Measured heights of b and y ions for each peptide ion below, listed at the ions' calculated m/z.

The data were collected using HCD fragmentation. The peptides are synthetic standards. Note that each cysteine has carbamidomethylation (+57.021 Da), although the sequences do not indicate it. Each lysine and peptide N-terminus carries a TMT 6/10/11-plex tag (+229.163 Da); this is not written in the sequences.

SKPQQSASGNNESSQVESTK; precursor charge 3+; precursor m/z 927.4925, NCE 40
317.202 / 0.16 = b1
337.734 / 0.15 = b2(2+)
376.276 / 0.55 = y1
386.260 / 0.04 = b3(2+)
450.289 / 0.20 = b4(2+)
477.323 / 0.41 = y2
514.319 / 0.35 = b5(2+)
557.835 / 0.41 = b6(2+)
564.355 / 0.83 = y3
593.353 / 0.32 = b7(2+)
636.869 / 0.21 = b8(2+)
665.380 / 0.15 = b9(2+)
674.460 / 0.55 = b2
693.398 / 1.00 = y4
722.401 / 0.34 = b10(2+)
779.423 / 0.29 = b11(2+)
792.466 / 0.59 = y5
843.944 / 0.22 = b12(2+)
887.460 / 0.09 = b13(2+)
899.571 / 0.16 = b4
920.525 / 0.15 = y6
930.976 / 0.10 = b14(2+)
995.005 / 0.05 = b15(2+)
1007.557 / 0.29 = y7
1027.630 / 0.17 = b5
1094.589 / 0.27 = y8
1114.662 / 0.15 = b6
1185.699 / 0.10 = b7
1223.632 / 0.09 = y9
1272.731 / 0.08 = b8
1329.753 / 0.06 = b9
1337.675 / 0.07 = y10
1443.796 / 0.06 = b10

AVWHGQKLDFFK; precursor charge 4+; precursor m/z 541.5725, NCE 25
262.176 / 0.01 = y2(2+)
301.207 / 0.01 = b1
335.710 / 0.01 = y3(2+)
362.211 / 0.39 = b4(2+)
376.276 / 0.10 = y1
390.721 / 0.14 = b5(2+)
400.276 / 0.05 = b2
422.589 / 0.23 = b7(3+)
454.751 / 0.13 = b6(2+)
460.284 / 0.25 = b8(3+)
480.959 / 0.02 = y8(3+)
498.626 / 1.00 = b9(3+)
523.344 / 0.15 = y2
526.645 / 0.13 = y9(3+)
547.649 / 0.17 = b10(3+)
586.355 / 0.12 = b3
596.671 / 0.06 = b11(3+)
628.394 / 0.15 = y6(2+)
633.380 / 0.01 = b7(2+)
670.413 / 0.43 = y3
692.424 / 0.14 = y7(2+)
720.934 / 0.74 = y8(2+)
723.414 / 0.04 = b4
747.435 / 0.02 = b9(2+)
785.440 / 0.11 = y4
789.464 / 0.03 = y9(2+)
820.969 / 0.01 = b10(2+)
898.524 / 0.05 = y5

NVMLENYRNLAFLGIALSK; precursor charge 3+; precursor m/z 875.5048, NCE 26
344.213 / 0.41 = b1
376.276 / 0.56 = y1
443.282 / 0.37 = b2
463.308 / 0.91 = y2
574.322 / 0.29 = b3
576.392 / 0.65 = y3
625.332 / 0.31 = b8(2+)
647.429 / 0.90 = y4
682.353 / 0.18 = b9(2+)
687.406 / 0.24 = b4
738.895 / 0.16 = b10(2+)
774.414 / 0.45 = b11(2+)
816.449 / 0.31 = b5
817.534 / 0.91 = y6
847.948 / 0.72 = b12(2+)
904.490 / 0.89 = b13(2+)
933.001 / 0.90 = b14(2+)
969.554 / 0.18 = y15(2+)
989.543 / 0.91 = b15(2+)
1025.061 / 1.00 = b16(2+)
1026.096 / 0.39 = y16(2+)
1077.687 / 0.28 = y8
1081.603 / 0.60 = b17(2+)
1091.616 / 0.63 = y17(2+)
1093.555 / 0.07 = b7
1125.119 / 0.44 = b18(2+)
1141.151 / 0.47 = y18(2+)
1148.724 / 0.20 = y9
1261.808 / 0.09 = y10
1375.851 / 0.12 = y11
1547.820 / 0.04 = b11
1694.889 / 0.06 = b12
1807.973 / 0.04 = b13
1864.994 / 0.05 = b14

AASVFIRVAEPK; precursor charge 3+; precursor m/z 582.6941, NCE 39
237.168 / 0.08 = y2(2+)
301.207 / 0.18 = b1
372.244 / 0.10 = b2
376.276 / 0.15 = y1
459.276 / 0.14 = b3
464.793 / 0.03 = y6(2+)
473.328 / 1.00 = y2
487.803 / 0.28 = b7(2+)
521.335 / 0.03 = y7(2+)
537.337 / 0.04 = b8(2+)
558.345 / 0.36 = b4
572.856 / 0.06 = b9(2+)
594.869 / 0.04 = y8(2+)
602.371 / 0.10 = y3
637.377 / 0.39 = b10(2+)
644.403 / 0.03 = y9(2+)
673.408 / 0.20 = y4
685.903 / 0.02 = b11(2+)
687.919 / 0.05 = y10(2+)
705.413 / 0.36 = b5
723.438 / 0.15 = y11(2+)
772.477 / 0.15 = y5
818.497 / 0.07 = b6
1273.747 / 0.02 = b10

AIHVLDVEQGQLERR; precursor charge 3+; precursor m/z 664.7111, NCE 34
175.119 / 0.37 = y1
276.179 / 0.42 = b3(2+)
301.207 / 0.21 = b1
325.713 / 0.26 = b4(2+)
331.220 / 0.26 = y2
379.717 / 0.05 = y6(2+)
382.255 / 0.11 = b5(2+)
414.291 / 0.26 = b2
439.768 / 0.74 = b6(2+)
443.746 / 0.42 = y7(2+)
489.303 / 0.11 = b7(2+)
551.350 / 0.37 = b3
553.824 / 0.16 = b8(2+)
557.802 / 1.00 = y9(2+)
617.853 / 0.11 = b9(2+)
646.364 / 0.16 = b10(2+)
671.857 / 0.05 = y11(2+)
710.393 / 0.11 = b11(2+)
721.392 / 0.11 = y12(2+)
758.427 / 0.11 = y6
763.503 / 0.05 = b5
789.921 / 0.16 = y13(2+)
846.463 / 0.11 = y14(2+)
878.530 / 0.32 = b6
886.485 / 0.11 = y7
909.507 / 0.16 = b14(2+)
1106.641 / 0.05 = b8
1114.596 / 0.05 = y9

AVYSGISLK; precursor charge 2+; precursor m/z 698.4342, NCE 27
301.207 / 0.61 = b1
376.276 / 0.58 = y1
400.276 / 1.00 = b2
489.360 / 0.19 = y2
563.339 / 0.43 = b3
576.392 / 0.42 = y3
650.371 / 0.39 = b4
707.393 / 0.14 = b5
746.497 / 0.41 = y5
820.477 / 0.33 = b6
833.529 / 0.48 = y6
907.509 / 0.12 = b7
996.593 / 0.60 = y7
1020.593 / 0.10 = b8
1095.661 / 0.32 = y8

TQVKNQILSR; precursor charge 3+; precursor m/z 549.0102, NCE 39
175.119 / 0.64 = y1
262.151 / 0.14 = y2
331.218 / 0.14 = b1
375.235 / 0.14 = y3
458.305 / 0.36 = b4(2+)
459.276 / 0.21 = b2
488.319 / 0.07 = y4
515.326 / 0.29 = b5(2+)
544.343 / 0.14 = y7(2+)
558.345 / 0.14 = b3
579.356 / 1.00 = b6(2+)
593.877 / 0.14 = y8(2+)
635.898 / 0.50 = b7(2+)
657.906 / 0.14 = y9(2+)
692.440 / 0.21 = b8(2+)
730.421 / 0.14 = y6
735.956 / 0.36 = b9(2+)